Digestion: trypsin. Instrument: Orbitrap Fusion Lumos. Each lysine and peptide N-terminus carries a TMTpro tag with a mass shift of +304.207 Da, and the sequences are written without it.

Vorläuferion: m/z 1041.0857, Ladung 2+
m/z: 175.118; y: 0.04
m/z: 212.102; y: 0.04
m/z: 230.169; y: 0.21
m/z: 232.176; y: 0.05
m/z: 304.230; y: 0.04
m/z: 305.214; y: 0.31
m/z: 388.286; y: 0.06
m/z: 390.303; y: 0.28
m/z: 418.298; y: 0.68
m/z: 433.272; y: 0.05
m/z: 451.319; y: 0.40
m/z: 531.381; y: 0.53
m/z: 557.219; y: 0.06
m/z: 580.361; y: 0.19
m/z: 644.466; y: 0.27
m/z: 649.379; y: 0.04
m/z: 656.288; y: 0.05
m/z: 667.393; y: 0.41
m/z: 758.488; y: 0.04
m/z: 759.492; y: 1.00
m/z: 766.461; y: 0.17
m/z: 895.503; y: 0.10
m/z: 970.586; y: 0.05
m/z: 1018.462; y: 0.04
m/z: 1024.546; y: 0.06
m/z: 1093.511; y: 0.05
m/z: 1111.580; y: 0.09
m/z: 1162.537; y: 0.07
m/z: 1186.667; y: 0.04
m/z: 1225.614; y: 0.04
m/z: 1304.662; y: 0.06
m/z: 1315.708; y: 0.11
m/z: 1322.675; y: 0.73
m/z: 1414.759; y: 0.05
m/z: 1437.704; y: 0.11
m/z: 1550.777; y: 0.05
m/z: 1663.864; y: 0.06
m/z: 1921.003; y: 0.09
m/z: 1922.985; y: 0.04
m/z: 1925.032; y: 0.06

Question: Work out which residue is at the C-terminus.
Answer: Lysine [K].

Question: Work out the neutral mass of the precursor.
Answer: 2080.157 Da, i.e. (m/z − 1.00728) × 2.

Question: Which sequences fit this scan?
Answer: ILLDPNSEEVSEK
Estimated confidence: very strong, 99%

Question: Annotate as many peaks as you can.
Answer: internal PN at 212.102, tag ion at 305.214, a1 at 390.303, b1 at 418.298, y1 at 451.319, b2 at 531.381, internal PNSEE at 557.219, y2 at 580.361, b3 at 644.466, y3-H2O at 649.379, internal PNSEEV at 656.288, y3 at 667.393, b4 at 759.492, y4 at 766.461, y5 at 895.503, b6 at 970.586, y6 at 1024.546, y7 at 1111.580, b8 at 1186.667, y8 at 1225.614, y9-H2O at 1304.662, b9 at 1315.708, y9 at 1322.675, b10 at 1414.759, y10 at 1437.704, y11 at 1550.777, y12 at 1663.864

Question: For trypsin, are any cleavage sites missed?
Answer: Missed sites: 0.

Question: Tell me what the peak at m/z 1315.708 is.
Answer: m/z 1315.708 = b9; the first 9 residues (ILLDPNSEE), charge 1+.

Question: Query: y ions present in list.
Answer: y1, y2, y3, y4, y5, y6, y7, y8, y9, y10, y11 and y12.